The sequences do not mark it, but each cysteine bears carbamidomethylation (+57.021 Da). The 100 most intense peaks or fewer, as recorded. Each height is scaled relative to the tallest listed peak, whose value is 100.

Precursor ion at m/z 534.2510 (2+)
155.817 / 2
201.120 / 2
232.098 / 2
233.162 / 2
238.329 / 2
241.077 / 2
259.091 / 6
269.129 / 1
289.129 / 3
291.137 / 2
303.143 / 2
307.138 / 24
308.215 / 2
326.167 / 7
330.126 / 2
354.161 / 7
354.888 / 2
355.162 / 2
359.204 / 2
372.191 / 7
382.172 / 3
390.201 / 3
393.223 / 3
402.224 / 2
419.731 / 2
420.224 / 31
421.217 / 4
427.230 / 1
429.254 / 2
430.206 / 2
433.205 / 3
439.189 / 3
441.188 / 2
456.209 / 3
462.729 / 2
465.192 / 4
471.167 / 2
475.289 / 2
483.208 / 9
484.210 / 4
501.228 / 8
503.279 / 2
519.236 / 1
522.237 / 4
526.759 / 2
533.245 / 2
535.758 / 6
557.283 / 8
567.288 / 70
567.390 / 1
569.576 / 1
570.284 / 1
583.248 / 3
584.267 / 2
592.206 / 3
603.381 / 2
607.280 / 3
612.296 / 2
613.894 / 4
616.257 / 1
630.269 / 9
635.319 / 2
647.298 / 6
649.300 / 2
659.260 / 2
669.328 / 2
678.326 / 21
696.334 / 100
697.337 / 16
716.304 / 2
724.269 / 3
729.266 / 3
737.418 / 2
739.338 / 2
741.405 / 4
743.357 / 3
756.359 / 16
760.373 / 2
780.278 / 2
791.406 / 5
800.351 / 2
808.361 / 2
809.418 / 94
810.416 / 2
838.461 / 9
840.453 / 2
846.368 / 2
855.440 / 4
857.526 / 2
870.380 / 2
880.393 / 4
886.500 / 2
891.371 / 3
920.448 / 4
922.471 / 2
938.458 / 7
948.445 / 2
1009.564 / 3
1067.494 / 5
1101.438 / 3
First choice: EEIEFICK [99%]
Elemental formula: C47H74N10O16S
Precursor error: -12.2 ppm
Bond coverage: 6 of 7
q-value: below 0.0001
Source protein: T-complex protein 1 subunit delta (PDIGIT_LOCUS4559, A0A9W4U8Y1)
Protein positions: 326-333
Protein's organism: Periconia digitata
Observed mass: 1066.487 Da
Identified fragments:
- b2-H2O+, 241.077
- b2+, 259.091
- y2-H2O+, 289.129
- y2+, 307.138
- b3-H2O+, 354.161
- b3-H2O+ isotope, 355.162
- internal IEF-H2O, 372.191
- internal IEF, 390.201
- y3+, 420.224
- b4-H2O+, 483.208
- b4-H2O+ isotope, 484.210
- internal IEFI, 503.279
- y4+, 567.288
- b5-H2O+, 630.269
- y5-H2O+, 678.326
- y5+, 696.334
- y5+ isotope, 697.337
- b6-H2O+, 743.357
- y6-H2O+, 791.406
- y6+, 809.418
- y6+ isotope, 810.416
- y7-H2O+, 920.448
- y7+, 938.458
- precursor+, 1067.494

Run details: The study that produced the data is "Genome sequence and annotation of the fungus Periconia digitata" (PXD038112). Biological source: Periconia digitata. Experimental condition: strain: Y3 (CNCM I-4278); material: mycelium. Digestion of the proteins employed trypsin. The peptides were measured on timsTOF Pro.